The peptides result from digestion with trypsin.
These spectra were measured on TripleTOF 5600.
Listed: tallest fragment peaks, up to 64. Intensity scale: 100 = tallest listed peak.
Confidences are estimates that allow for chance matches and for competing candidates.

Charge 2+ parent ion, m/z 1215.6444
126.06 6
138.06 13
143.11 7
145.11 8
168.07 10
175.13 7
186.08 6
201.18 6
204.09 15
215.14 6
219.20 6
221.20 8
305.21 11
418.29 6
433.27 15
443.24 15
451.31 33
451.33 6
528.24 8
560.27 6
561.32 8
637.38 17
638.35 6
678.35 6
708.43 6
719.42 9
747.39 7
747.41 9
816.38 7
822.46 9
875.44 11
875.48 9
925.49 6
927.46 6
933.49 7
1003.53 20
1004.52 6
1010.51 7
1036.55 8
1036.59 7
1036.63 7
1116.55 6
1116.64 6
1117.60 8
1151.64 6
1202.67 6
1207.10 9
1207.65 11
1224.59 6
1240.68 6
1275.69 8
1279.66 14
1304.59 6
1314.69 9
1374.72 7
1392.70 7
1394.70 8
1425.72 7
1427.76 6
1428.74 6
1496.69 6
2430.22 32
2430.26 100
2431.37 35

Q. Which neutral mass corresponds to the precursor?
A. In daltons, 2429.274, from (m/z − 1.00728) × 2.

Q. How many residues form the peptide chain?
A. 14 residues in total.

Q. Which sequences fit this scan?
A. (+304.21)-QQWQQLYDTLNAWK(+304.21) (99%)

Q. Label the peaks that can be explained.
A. 451.31: y1, 708.43: y3, 822.46: y4, 1036.59: y6, 1151.64: y7, 1314.69: y8, 1427.76: y9, 433.27: b1, 561.32: b2, 747.41: b3, 875.48: b4, 1003.53: b5, 1279.66: b7, 1394.70: b8, 719.42: a3